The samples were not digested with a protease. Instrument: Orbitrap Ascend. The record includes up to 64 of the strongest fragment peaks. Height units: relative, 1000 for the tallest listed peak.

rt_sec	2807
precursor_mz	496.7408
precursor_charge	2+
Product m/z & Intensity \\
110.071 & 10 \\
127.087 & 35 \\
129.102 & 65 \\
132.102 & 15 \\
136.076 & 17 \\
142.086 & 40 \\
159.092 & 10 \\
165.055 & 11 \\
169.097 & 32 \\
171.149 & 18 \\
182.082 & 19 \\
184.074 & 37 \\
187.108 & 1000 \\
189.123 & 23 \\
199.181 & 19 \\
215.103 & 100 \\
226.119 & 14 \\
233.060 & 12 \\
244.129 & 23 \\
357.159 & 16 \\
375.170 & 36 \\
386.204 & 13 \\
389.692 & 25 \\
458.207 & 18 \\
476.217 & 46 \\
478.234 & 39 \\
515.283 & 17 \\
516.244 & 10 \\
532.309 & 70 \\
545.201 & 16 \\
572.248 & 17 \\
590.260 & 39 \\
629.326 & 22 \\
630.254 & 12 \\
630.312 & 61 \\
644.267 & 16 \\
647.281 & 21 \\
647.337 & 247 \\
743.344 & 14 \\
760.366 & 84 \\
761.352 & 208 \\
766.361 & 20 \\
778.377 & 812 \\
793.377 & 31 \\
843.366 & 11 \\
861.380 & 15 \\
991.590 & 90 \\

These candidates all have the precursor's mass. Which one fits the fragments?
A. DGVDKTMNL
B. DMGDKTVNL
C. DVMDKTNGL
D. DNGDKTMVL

Option C.

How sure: secure
Interpreted peaks:
187.11  a2
778.38  y7
647.34  y6
761.35  y7-NH3
215.10  b2
760.37  y7-H2O
532.31  y5
630.31  y6-NH3
476.22  int MDKT
375.17  int MDK
389.69  y7++
244.13  int DK
189.12  y2
629.33  y6-H2O
515.28  y5-NH3
132.10  y1
861.38  b8
386.20  y4-H2O
843.37  b8-H2O